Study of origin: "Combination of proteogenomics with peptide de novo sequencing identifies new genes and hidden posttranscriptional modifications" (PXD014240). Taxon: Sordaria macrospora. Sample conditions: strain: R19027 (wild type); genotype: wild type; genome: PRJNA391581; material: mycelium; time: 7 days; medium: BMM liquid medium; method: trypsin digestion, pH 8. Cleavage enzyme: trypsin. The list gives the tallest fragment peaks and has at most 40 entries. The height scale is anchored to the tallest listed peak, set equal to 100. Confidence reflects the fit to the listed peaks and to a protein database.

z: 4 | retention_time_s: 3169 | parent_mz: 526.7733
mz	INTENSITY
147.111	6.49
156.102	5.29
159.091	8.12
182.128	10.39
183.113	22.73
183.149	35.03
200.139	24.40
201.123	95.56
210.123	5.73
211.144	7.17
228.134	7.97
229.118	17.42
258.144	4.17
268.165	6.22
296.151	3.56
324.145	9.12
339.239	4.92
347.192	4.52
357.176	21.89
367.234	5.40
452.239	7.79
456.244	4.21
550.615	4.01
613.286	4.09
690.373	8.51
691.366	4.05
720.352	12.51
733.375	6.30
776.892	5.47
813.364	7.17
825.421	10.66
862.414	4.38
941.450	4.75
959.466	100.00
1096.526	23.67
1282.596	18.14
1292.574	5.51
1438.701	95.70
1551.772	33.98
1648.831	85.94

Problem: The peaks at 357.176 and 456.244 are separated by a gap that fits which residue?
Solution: They sit 99.068 apart, and that matches valine (V) (residue mass 99.068).

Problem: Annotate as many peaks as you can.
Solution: 147.111 -> y1 +K; 347.192 -> y3 +AE; 733.375 -> y6 +KEE; 862.414 -> y7 +E; 959.466 -> y8 +P; 1096.526 -> y9 +H; 1282.596 -> y10 +W; 1438.701 -> y12 +GV; 1551.772 -> y13 +I; 1648.831 -> y14 +P; 229.118 -> b2 +DI; 357.176 -> b3 +Q; 456.244 -> b4 +V; 258.144 -> y2-H2O; 941.450 -> y8-H2O; 201.123 -> a2; 183.149 -> internal PI-CO; 200.139 -> internal QV-CO; 211.144 -> internal PI; 228.134 -> internal QV; 268.165 -> internal PIG; 296.151 -> internal WH-CO; 324.145 -> internal WH; 367.234 -> internal VPIG; 613.286 -> internal PEKEE; 690.373 -> internal PIGVWH; 159.091 -> imm. W

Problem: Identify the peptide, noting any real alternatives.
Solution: DIQVPIGVWHPEKEEAEK
Probability: 99%

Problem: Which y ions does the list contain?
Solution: y1, y3, y6, y7, y8, y9, y10, y12, y13 and y14.

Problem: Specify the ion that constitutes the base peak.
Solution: m/z 959.466 = y8; the last 8 residues (PEKEEAEK), charge 1+.